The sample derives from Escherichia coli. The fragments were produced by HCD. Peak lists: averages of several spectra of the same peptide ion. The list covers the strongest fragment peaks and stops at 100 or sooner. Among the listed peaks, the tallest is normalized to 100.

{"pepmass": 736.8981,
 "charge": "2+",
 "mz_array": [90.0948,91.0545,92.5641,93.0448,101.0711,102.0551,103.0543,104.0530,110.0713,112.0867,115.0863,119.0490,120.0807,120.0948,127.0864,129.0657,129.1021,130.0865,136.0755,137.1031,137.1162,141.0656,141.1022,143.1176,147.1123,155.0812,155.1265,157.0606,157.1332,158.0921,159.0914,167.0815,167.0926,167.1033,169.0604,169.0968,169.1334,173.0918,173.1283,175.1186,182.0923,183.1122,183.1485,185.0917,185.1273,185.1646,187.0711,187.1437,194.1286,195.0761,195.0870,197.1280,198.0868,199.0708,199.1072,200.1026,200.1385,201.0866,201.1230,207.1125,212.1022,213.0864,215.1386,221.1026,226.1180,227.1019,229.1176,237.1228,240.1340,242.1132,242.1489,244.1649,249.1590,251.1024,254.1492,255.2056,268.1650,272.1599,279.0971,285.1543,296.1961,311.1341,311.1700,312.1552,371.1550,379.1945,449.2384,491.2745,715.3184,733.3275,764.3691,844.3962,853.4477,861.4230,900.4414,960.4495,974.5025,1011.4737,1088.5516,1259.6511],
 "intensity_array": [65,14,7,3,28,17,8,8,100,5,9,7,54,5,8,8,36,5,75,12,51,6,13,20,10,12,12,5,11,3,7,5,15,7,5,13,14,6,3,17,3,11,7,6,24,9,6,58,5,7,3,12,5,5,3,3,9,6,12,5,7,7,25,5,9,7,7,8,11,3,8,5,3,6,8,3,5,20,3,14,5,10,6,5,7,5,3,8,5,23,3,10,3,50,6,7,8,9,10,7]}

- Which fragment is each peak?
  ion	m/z
immonium E	102.0551
immonium M	104.0530
immonium R-17	112.0867
y1-18	129.1021
y1-17	130.0865
y1	147.1123
a2	187.1437
b2-18	197.1280
b2	215.1386
a3	244.1649
b3-18	254.1492
b3	272.1599
y4	491.2745
y7	764.3691
y8-17	844.3962
y8	861.4230
y9	974.5025
y10	1088.5516

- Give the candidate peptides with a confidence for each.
  TIGLNLPSGEMGRK (99%)

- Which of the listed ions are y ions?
  y1, y4, y7, y8, y9 and y10.

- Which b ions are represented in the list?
  b2 and b3.